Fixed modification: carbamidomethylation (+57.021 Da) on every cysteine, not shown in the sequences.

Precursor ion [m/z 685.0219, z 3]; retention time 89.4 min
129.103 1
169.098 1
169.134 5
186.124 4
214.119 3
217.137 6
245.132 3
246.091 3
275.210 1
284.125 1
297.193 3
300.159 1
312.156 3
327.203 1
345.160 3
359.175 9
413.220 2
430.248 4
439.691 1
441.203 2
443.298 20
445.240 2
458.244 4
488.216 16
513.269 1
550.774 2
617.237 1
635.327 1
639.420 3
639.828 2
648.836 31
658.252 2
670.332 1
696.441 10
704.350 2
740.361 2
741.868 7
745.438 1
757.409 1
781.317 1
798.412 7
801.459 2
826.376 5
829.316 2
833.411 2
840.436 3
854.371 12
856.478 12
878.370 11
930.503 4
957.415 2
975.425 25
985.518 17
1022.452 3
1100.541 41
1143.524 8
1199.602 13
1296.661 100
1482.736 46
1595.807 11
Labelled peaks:
mz,ion
129.103,y1-H2O
169.098,internal-PA
186.124,internal-NV-CO
214.119,internal-NV
217.137,a2
245.132,b2
246.091,internal-MN
275.210,y2
284.125,internal-GEP
297.193,internal-PAK
312.156,internal-PVD
327.203,internal-NVI
345.160,internal-MNV
359.175,b3
430.248,a4
443.298,y4
458.244,b4
550.774,y10(2+)
639.420,y6
639.828,y12-H2O(2+)
648.836,y12(2+)
658.252,internal-PVDECG
696.441,y7
704.350,y13-H2O(2+)
740.361,b7-NH3
741.868,y14(2+)
798.412,y15(2+)
856.478,y8
985.518,y9
1100.541,y10
1199.602,y11
1296.661,y12
1482.736,y14
1595.807,y15
Sequences that fit:
- IMNVIGEPVDECGPVPAKK - 0.99
Molecular formula: C89H149N23O28S2 | Matched intensity: 76% | Bond coverage: 13 of 18 | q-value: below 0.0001 | Protein: ATP synthase subunit beta (BN1205_072870, A0A0F7UVN4) | Measured neutral mass: 2052.044 Da | Residues the ladder does not order: I1-M2, G6-E7, P14-V15, P16-A17

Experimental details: Species listed for the study: Homo sapiens and Toxoplasma gondii RH. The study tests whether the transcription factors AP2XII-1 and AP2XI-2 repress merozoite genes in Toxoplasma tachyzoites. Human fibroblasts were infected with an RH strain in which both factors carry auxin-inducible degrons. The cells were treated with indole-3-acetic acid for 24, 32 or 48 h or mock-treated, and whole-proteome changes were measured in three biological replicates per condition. The sample: strain: RH AP2XII-1 mAID / AP2XI-2 mAID; material: infected human foreskin fibroblast cells; genotype: AP2XII-1 and AP2XI-2 conditional double knockdown (auxin-inducible degron); treatment: indole-3-acetic acid (AP2 depletion); time: 48 h; medium: DMEM with 10% fetal bovine serum. Protein cleavage by trypsin. Source instrument: Q Exactive HF.